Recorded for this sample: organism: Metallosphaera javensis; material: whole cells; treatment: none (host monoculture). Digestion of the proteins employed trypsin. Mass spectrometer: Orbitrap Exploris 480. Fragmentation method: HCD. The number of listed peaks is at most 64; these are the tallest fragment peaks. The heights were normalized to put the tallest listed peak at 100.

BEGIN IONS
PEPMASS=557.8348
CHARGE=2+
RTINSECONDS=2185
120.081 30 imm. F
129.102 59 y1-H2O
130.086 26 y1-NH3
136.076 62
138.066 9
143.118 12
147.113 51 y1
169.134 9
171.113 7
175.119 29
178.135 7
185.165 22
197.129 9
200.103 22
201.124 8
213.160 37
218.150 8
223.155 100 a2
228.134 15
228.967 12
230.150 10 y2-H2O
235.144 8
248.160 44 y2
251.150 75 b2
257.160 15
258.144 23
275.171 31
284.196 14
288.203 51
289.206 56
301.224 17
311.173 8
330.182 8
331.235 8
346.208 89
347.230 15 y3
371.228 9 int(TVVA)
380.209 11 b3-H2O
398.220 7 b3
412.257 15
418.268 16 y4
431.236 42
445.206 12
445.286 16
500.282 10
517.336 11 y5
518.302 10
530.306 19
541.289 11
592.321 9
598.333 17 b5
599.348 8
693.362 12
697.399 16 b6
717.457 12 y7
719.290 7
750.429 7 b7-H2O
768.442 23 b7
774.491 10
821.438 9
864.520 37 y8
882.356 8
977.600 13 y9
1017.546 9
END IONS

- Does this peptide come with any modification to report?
  None to report.

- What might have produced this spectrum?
  HLFTVVAVTK - high

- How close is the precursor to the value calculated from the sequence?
  Theoretical m/z = 557.8346, thus error = +0.4 ppm.

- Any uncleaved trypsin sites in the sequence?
  Missed sites: 0.